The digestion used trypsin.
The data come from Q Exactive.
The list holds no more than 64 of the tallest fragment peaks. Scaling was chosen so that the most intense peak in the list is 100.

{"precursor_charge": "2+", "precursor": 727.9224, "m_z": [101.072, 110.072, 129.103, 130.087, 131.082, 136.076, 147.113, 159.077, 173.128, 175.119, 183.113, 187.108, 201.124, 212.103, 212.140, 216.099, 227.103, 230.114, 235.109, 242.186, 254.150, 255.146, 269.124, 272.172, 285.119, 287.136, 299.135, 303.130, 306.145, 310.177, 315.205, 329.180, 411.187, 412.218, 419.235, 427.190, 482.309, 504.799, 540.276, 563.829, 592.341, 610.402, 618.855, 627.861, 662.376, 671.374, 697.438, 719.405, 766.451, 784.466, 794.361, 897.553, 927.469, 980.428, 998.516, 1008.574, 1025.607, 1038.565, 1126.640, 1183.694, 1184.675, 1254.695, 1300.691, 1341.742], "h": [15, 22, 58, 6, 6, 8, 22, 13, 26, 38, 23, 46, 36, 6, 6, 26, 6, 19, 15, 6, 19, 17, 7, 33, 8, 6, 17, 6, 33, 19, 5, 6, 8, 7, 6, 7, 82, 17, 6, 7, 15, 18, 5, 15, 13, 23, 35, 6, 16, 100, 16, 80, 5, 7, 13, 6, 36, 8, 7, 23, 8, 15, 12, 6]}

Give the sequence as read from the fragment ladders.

Taking the precursor at m/z 727.9224 with its charge of 2+, we get a neutral mass of 1453.830 Da.

Reading the y ions from the C-terminus, with water plus a proton (19.018) as the start:
y1 175.119: +156.101 = R
y2 272.172: +97.053 = P
y4 482.309: +210.137 = perhaps L/I + P (order unknown)
y5 610.402: +128.093 = K
y6 697.438: +87.036 = S
y7 784.466: +87.028 = S
y8 897.553: +113.087 = L/I
y9 1025.607: +128.054 = Q
y10 1126.640: +101.033 = T
y(n) 1254.695: +128.055 = perhaps Q, or A + G (order unknown)
y(n) 1341.742: +87.047 = S
Beyond the last y ion, up to the whole peptide (MH+): 113.10 = L/I

b series from the N-terminal end, starting value H+ (1.007):
b2 201.124: +200.117 = perhaps L/I + S, or T + V (order unknown)
b(n) 329.180: +128.056 = perhaps Q, or A + G (order unknown)
b(n) 671.374: +342.194 = perhaps R + W (order unknown)

Sequence with mass gaps: LS{128.056}TQLSSK{210.137}PR. L stands for leucine or isoleucine, which have the same mass.

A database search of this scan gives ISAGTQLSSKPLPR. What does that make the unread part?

128.056: AG, 128.059 by calculation
210.137: PL, 210.137 by calculation
Total: 1453.825 Da calculated, 1453.830 Da from the precursor.

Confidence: high, 99%
Annotated peaks:
101.072: immonium Q
131.082: internal SA-CO
159.077: internal SA
173.128: a2
175.119: y1
183.113: b2-H2O
201.124: b2
212.103: internal TQ-H2O
216.099: internal SAG
230.114: internal TQ
254.150: b3-H2O
255.146: y2-NH3
269.124: internal GTQ-H2O
272.172: y2
287.136: internal GTQ
329.180: b4
412.218: b5-H2O
482.309: y4
504.799: y9-NH3(2+)
540.276: b6-H2O
563.829: y10(2+)
592.341: b12(2+)
610.402: y5
618.855: y12-H2O(2+)
627.861: y12(2+)
662.376: y13-H2O(2+)
671.374: b7
697.438: y6
719.405: p-NH3(2+)
766.451: y7-H2O
784.466: y7
897.553: y8
1008.574: y9-NH3
1025.607: y9
1126.640: y10
1183.694: y11
1254.695: y12
1341.742: y13